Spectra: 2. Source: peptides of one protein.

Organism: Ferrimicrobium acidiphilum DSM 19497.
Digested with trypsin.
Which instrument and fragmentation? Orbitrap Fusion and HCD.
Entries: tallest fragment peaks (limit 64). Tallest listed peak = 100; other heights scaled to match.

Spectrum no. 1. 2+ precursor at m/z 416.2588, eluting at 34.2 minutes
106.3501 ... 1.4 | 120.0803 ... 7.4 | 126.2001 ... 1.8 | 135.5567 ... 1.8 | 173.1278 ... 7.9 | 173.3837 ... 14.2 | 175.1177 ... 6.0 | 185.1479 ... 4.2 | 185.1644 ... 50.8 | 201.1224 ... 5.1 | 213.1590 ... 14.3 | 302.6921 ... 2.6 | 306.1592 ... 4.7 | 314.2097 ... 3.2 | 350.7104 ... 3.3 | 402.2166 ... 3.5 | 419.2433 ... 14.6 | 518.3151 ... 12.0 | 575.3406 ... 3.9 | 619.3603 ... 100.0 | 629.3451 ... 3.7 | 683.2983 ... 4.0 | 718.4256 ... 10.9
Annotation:
y1 175.1177
y2 306.1592
y3 419.2433
y4 518.3151
y5 619.3603
y6 718.4256
b2 213.1590
b3 314.2097
y3-17 402.2166
y6-18^2 350.7104
a2 185.1644
internal-VT-28 173.1278
internal-VT 201.1224
Match: LVTVLMR
Certainty: high, 99%

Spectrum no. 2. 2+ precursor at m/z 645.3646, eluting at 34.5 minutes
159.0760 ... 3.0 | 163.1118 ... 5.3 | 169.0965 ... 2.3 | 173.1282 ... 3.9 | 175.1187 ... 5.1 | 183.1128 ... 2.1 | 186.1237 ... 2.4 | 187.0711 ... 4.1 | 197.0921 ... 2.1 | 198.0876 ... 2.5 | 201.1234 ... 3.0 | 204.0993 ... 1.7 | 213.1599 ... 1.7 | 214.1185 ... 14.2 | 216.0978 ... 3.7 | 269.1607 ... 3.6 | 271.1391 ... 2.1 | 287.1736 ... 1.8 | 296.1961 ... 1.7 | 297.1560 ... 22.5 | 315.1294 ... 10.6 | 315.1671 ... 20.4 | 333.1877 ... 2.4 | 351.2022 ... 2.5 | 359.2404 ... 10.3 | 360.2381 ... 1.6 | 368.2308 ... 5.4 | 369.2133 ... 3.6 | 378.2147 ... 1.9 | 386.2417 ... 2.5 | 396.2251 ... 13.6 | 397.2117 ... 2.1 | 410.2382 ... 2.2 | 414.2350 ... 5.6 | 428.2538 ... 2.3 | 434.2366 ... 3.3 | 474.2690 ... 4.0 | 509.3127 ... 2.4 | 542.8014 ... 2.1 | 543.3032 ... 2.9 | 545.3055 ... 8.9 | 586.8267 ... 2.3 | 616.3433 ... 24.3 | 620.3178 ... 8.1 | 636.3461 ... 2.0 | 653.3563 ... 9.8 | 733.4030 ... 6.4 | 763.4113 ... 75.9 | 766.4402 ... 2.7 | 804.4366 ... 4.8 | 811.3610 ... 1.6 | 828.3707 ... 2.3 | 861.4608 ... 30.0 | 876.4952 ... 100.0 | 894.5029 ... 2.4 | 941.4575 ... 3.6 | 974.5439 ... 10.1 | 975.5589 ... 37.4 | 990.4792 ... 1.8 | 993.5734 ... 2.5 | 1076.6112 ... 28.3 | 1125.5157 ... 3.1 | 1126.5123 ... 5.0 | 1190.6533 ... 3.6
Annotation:
y1 175.1187
y3 359.2404
y4 474.2690
y5 545.3055
y6 616.3433
y7 763.4113
y8 876.4952
y9 975.5589
y10 1076.6112
y11 1190.6533
b2 214.1185
b3 315.1671
b4 414.2350
y11-18^2 586.8267
b2-17 197.0921
b3-18 297.1560
b4-18 396.2251
b4-17 397.2117
b5-18 509.3127
a2 186.1237
a3 287.1736
a4 386.2417
internal-AD-28 159.0760
internal-TV-28 173.1282
internal-TV-18 183.1128
internal-AD 187.0711
internal-NT-18 198.0876
internal-TV 201.1234
internal-VI 213.1599
internal-NT 216.0978
internal-NTVI 428.2538
Match: VNTVIFAADLAR
Certainty: high, 99%

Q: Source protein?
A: Exodeoxyribonuclease 7 large subunit (xseA, A0A0D8FT59).

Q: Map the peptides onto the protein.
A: VNTVIFAADLAR (61-72), LVTVLMR (436-442).

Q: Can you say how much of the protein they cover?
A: 19 of the 457 residues, or 4%.